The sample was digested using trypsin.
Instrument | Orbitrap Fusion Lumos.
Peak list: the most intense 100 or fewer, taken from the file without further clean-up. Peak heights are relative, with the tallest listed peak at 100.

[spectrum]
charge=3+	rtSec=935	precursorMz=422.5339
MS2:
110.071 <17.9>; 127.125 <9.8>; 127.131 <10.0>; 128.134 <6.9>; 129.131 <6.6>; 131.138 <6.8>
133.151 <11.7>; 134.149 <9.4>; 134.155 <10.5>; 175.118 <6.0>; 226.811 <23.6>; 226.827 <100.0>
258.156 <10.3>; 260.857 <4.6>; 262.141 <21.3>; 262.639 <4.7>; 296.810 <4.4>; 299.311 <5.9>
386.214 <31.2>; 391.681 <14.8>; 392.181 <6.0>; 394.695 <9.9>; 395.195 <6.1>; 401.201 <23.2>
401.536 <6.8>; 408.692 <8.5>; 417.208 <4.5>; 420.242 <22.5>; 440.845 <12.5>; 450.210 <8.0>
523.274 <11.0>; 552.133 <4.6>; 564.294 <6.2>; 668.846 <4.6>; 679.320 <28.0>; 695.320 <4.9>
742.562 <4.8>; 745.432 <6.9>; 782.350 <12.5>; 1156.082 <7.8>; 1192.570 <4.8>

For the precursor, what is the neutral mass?
Take the m/z, subtract 1.00728, multiply what remains by 3, and you get 1264.580 Da.

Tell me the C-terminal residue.
Arginine (R).

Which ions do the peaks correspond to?
y1 +R = 175.12, y3 +QM[Oxidation] = 450.21, b1 +[TMTpro]-D = 420.24, b3 +SG = 564.29, b4 +D = 679.32, b5^2 +H = 408.69, y2-CH4SO = 258.16, y3-CH4SO = 386.21, y4-CH4SO = 523.27, y6-CH4SO = 695.32, y7-CH4SO = 782.35, parent-CH4SO^3 = 401.20, immonium H = 110.07, tag reporter = 127.13, tag reporter = 127.13, tag reporter = 128.13, tag reporter = 129.13, tag reporter = 131.14, tag reporter = 133.15, tag reporter = 134.15, tag reporter = 134.16, parent-CH4SO^3 13C = 401.54

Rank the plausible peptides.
{"[TMTpro]-DSGDHQM[Oxidation]R": "99%"}

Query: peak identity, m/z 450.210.
m/z: 450.210 | Ion: y3 | Description: the last 3 residues (QMR), charge 1+

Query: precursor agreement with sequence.
With a calculated m/z of 422.5336, the error comes to +0.6 ppm.